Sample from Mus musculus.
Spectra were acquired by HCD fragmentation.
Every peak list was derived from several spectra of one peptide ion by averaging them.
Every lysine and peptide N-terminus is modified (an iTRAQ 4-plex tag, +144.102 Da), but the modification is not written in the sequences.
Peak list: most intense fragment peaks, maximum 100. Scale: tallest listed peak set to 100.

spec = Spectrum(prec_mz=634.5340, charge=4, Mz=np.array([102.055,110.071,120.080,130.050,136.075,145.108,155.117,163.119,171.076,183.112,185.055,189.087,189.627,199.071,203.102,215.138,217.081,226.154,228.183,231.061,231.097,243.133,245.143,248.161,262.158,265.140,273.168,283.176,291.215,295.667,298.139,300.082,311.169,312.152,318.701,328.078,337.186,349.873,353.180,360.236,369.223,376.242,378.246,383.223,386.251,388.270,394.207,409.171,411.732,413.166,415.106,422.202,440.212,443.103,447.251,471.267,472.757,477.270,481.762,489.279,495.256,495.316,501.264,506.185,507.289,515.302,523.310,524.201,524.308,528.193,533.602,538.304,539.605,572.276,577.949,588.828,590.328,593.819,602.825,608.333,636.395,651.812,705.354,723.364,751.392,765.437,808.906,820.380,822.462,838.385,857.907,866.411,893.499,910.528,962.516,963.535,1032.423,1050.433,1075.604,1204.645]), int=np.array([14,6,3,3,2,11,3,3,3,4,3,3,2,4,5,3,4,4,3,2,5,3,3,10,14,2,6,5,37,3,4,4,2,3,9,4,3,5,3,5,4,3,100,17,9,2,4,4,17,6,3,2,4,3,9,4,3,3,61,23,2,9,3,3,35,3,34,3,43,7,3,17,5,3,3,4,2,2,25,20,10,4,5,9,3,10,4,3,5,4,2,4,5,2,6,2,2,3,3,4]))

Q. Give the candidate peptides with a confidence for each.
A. QLHIEGAS[Phospho]LELS[Phospho]DDDTESK
Certainty: high
Alternatives: nothing close

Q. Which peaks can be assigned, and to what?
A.
m/z 102.055: E immonium
m/z 110.071: H immonium
m/z 145.108: intact tag
m/z 189.087: internal DT-CO
m/z 189.627: y2++
m/z 199.071: internal DT-H2O
m/z 203.102: internal TE-CO
m/z 215.138: internal IE-CO
m/z 217.081: internal DT
m/z 231.061: internal DD
m/z 231.097: internal TE
m/z 243.133: internal IE
m/z 245.143: y3-H2O++
m/z 262.158: b3++
m/z 273.168: b1
m/z 291.215: y1
m/z 295.667: y4-H2O++
m/z 318.701: b4++
m/z 353.180: y5-H2O++
m/z 360.236: y2-H2O
m/z 369.223: b2-NH3
m/z 378.246: y2
m/z 383.223: b5++
m/z 386.251: b2
m/z 411.732: b6++
m/z 447.251: b7++
m/z 481.762: b8-H3PO4++
m/z 489.279: y3-H2O
m/z 495.316: a3
m/z 507.289: y3
m/z 523.310: b3
m/z 538.304: b9-H3PO4++
m/z 590.328: y4-H2O
m/z 602.825: b10-H3PO4++
m/z 608.333: y4
m/z 636.395: b4
m/z 651.812: b10++
m/z 705.354: y5-H2O
m/z 723.364: y5
m/z 765.437: b5
m/z 820.380: y6-H2O
m/z 822.462: b6
m/z 838.385: y6
m/z 893.499: b7
m/z 962.516: b8-H3PO4
m/z 963.535: b8-H3PO4 iso1
m/z 1075.604: b9-H3PO4
m/z 1204.645: b10-H3PO4

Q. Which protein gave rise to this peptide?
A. Myosin-10 (Myh10, Q61879), residues 1945 to 1963.

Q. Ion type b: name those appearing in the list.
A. b1, b2, b3, b4, b5, b6, b7 and b10.